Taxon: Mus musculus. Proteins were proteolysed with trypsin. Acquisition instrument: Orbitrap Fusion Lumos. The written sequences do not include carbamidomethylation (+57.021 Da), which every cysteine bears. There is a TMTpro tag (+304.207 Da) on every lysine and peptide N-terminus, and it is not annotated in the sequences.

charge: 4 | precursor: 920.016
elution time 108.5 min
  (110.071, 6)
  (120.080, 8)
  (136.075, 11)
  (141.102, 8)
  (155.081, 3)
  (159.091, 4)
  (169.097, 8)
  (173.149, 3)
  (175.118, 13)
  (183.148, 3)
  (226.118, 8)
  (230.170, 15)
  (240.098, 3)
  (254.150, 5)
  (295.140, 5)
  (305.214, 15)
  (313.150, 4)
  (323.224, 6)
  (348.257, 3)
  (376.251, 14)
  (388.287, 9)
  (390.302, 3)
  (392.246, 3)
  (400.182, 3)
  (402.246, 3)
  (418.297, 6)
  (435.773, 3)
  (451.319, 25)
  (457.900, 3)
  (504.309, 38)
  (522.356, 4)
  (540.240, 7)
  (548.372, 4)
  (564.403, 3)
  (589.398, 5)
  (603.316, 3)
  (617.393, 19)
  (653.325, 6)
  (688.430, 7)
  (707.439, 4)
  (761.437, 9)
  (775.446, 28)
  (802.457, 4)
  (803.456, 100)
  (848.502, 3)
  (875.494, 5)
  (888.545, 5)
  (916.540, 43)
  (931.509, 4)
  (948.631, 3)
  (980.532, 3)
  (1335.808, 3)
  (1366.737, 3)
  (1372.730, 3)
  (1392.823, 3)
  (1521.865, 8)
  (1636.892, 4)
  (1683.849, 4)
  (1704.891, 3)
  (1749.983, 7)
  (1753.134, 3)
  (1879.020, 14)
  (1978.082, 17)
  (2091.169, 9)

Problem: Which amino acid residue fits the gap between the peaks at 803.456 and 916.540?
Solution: The residue matching the gap of 113.084 is leucine or isoleucine (L/I), residue mass 113.084.

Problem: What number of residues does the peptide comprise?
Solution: Length: 29 residues.

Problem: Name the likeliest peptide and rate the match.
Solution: {"AQIADLPAGSSGTILVELDEGQKPYLVQR": 0.99}

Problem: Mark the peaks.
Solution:
| m/z | ion |
|---|---|
| 136.075 | Y immonium |
| 141.102 | int PA-CO |
| 169.097 | int PA |
| 175.118 | y1 |
| 226.118 | int PAG |
| 305.214 | intact tag |
| 313.150 | int PAGS |
| 348.257 | a1 |
| 376.251 | b1 |
| 400.182 | int PAGSS |
| 402.246 | y3 |
| 504.309 | b2 |
| 589.398 | a3 |
| 617.393 | b3 |
| 688.430 | b4 |
| 761.437 | y10 2+ |
| 775.446 | y6 |
| 803.456 | b5 |
| 875.494 | y12 2+ |
| 888.545 | a6 |
| 916.540 | b6 |
| 1335.808 | y8 |
| 1372.730 | b12 |
| 1392.823 | y9 |
| 1521.865 | y10 |
| 1636.892 | y11 |
| 1749.983 | y12 |
| 1879.020 | y13 |
| 1978.082 | y14 |
| 2091.169 | y15 |